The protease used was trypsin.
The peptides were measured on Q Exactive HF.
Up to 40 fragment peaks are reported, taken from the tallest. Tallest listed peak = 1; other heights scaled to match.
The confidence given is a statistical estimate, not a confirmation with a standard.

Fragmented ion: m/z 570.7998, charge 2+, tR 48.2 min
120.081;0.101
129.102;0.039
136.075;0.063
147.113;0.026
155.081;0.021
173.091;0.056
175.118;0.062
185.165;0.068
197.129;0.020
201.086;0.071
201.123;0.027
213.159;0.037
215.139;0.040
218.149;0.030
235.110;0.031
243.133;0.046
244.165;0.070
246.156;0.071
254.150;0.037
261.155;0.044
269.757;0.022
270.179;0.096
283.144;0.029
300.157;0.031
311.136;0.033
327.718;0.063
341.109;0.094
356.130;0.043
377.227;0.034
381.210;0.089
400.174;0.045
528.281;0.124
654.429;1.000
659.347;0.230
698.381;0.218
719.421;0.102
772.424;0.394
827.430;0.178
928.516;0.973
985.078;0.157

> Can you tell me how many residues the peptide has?
10 residues long.

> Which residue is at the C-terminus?
K (lysine).

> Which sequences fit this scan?
AELEGLFYAK, almost certain

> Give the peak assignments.
- 147.113: y1
- 218.149: y2
- 381.210: y3
- 528.281: y4
- 698.381: y6
- 827.430: y7
- 201.086: b2
- 129.102: y1-H2O
- 201.123: y2-NH3
- 173.091: a2
- 120.081: imm(F)
- 136.075: imm(Y)

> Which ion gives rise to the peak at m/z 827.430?
The annotation at m/z 827.430 is y7, which stands for the last 7 residues (EGLFYAK), charge 1+.

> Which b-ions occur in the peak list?
b2.

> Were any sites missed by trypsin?
There are none.

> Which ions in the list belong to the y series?
y1, y2, y3, y4, y6 and y7.